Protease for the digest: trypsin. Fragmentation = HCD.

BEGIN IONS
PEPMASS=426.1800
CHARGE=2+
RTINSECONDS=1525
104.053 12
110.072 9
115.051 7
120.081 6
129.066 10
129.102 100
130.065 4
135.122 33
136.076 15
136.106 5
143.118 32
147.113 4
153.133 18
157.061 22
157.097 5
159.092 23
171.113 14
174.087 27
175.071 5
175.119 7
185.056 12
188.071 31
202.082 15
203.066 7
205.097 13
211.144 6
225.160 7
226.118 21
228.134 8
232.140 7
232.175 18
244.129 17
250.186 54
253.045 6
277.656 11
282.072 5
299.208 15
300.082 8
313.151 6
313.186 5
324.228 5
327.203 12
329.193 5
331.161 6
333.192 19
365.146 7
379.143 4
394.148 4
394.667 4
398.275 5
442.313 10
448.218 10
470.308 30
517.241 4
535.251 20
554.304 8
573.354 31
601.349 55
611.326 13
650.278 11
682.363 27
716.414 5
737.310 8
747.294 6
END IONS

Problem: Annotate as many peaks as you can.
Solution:
205.10  y1 +W
333.19  y2 +K
448.22  y3 +D
535.25  y4 +S
650.28  y5 +D
737.31  y6 +S
202.08  b2 +NS
517.24  y4-H2O
185.06  b2-NH3
300.08  b3-NH3
174.09  a2
159.09  imm(W)

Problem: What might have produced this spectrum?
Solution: NSDSDKW
Match probability: 0.99

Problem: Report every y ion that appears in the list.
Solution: y1, y2, y3, y4, y5 and y6.